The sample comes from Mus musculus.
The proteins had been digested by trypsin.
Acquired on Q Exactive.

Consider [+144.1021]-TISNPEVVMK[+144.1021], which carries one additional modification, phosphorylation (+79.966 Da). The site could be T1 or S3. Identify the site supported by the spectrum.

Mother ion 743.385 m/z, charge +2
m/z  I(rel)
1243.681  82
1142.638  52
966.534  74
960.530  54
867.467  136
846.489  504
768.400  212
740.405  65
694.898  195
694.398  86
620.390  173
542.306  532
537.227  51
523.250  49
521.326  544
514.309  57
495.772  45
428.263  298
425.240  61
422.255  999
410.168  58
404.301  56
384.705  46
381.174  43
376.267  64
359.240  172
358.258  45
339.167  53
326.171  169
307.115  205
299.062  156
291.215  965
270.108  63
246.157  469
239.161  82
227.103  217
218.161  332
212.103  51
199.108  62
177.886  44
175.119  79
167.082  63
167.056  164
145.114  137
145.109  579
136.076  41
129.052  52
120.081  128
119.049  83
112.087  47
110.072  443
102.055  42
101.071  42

S3 accounts for b1 at 246.157 and b2 at 359.240, which T1 cannot do. site: S3 | peptide: [+144.1021]-TIS[+79.9663]NPEVVMK[+144.1021].

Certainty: almost certain
Peak identities:
mz,ion
102.055,imm E
145.109,whole tag
199.108,int(PE-CO)
212.103,int(NP)
218.161,a1
227.103,int(PE)
246.157,b1
291.215,y1
326.171,int(PEV)
359.240,b2
422.255,y2
425.240,int(PEVV)
428.263,b3-H3PO4
521.326,y3
542.306,b4-H3PO4
620.390,y4
694.398,parent-H3PO4²⁺
768.400,b6-H3PO4
846.489,y6
867.467,b7-H3PO4
960.530,y7
966.534,b8-H3PO4
1142.638,y9-H3PO4